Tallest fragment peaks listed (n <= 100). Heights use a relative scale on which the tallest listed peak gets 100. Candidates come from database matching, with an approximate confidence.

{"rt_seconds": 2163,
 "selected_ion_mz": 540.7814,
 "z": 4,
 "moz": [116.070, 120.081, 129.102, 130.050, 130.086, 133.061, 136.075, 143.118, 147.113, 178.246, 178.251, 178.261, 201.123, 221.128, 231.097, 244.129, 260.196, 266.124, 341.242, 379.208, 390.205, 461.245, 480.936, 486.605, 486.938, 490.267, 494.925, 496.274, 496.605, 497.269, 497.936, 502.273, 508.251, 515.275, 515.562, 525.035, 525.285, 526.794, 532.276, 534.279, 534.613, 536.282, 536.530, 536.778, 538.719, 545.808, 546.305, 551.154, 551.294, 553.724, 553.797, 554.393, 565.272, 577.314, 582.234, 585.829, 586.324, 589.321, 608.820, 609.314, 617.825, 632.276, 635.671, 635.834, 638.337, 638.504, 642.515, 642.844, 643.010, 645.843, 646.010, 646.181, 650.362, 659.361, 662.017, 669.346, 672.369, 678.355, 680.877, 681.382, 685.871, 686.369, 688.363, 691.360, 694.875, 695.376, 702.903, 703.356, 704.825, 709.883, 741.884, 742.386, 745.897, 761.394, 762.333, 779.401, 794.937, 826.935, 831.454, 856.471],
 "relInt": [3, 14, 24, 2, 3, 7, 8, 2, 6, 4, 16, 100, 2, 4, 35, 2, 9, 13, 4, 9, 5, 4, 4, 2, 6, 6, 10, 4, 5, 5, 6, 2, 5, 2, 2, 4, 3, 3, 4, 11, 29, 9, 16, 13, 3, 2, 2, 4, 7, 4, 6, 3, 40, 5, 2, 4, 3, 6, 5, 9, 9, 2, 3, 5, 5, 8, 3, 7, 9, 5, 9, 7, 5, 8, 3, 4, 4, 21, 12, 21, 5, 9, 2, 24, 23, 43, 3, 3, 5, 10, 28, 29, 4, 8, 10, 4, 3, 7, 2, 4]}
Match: HQLEGLTFQM(ox)KKNAEELK
Assignment confidence: confident, 99%
Runners-up: none
Modifications: oxidation on M10
Formula: C94H154N26O30S
Theoretical neutral mass: 2159.1045 Da
Bond coverage: 13 of 17
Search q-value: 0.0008
Protein match: Apolipoprotein A-IV (APOA4, P06727)
Position in protein: 236-253
Species: Homo sapiens
Residues the ladder does not order: H1-Q2, M10-K11, A14-E16
Assigned peaks: y1 +K at 147.113 | y2 +L at 260.196 | y5 +AEE at 589.321 | y6 +N at 703.356 | y7 +K at 831.454 | y9++ +M(ox)K at 553.797 | y10++ +Q at 617.825 | y11++ +F at 691.360 | y11+++ at 461.245 | y12++ +T at 741.884 | y12+++ at 494.925 | y14++ +GL at 826.935 | b2 +HQ at 266.124 | b3 +L at 379.208 | b4 +E at 508.251 | b5 +G at 565.272 | b6 +L at 678.355 | b7 +T at 779.401 | b7++ at 390.205 | y1-H2O at 129.102 | y1-NH3 at 130.086 | y10-CH4SO++ at 585.829 | y10-H2O++ at 608.820 | y10-NH3++ at 609.314 | y11-CH4SO++ at 659.361 | y12-CH4SO++ at 709.883 | y14-CH4SO++ at 794.937 | b7-H2O at 761.394 | a6 at 650.362 | prec-H2O++++ at 536.282 | prec-NH3++++ at 536.530 | internal LTFQ at 490.267 | Imm-F at 120.081 | prec-NH3++++ isotope at 536.778 | y12++ isotope at 742.386

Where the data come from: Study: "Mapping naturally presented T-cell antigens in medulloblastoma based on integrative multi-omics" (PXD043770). Source species: Homo sapiens. Experimental condition: material: brain tumor tissue; clinical group: medulloblastoma; extract: HLA class II immunoprecipitation (Tü39 and L243). A protease was not used on the sample before the peptides were measured. Fragmentation: HCD; instrument: Orbitrap Fusion Lumos.